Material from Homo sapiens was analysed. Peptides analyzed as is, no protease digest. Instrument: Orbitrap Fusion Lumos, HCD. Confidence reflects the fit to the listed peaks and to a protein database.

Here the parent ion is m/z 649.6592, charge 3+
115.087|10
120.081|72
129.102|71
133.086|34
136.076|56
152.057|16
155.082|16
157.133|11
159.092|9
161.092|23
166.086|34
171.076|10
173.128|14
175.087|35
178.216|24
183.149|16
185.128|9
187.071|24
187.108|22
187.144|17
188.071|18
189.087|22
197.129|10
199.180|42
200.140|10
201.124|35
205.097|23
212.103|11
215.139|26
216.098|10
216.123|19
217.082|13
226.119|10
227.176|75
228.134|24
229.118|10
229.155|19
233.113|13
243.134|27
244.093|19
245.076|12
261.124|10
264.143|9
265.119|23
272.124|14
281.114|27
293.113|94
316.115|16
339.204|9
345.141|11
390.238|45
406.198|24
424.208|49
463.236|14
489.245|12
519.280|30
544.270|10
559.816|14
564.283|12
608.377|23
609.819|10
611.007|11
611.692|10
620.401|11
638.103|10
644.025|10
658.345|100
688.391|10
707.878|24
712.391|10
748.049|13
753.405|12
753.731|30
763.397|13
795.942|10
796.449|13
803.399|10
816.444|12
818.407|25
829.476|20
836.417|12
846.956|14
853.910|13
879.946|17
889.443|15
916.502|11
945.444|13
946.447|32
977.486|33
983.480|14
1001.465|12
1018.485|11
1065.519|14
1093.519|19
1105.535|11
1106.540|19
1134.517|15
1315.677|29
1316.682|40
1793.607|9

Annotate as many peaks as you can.
658.345	y10^2+
120.081	imm. F
1316.682	y10 isotope
166.086	y1
977.486	y7
1315.677	y10
707.878	y11^2+
161.092	a2
189.087	b2
879.946	y14^2+
272.124	b3-H2O
763.397	y12-NH3^2+
489.245	y7^2+
345.141	int(TDQ)
1105.535	y8
609.819	y9^2+
544.270	y8-H2O^2+
226.119	y3^2+
171.076	b2-H2O
339.204	int(PIQ)

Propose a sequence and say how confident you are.
1) TSTDQVPIQHELFERF 99%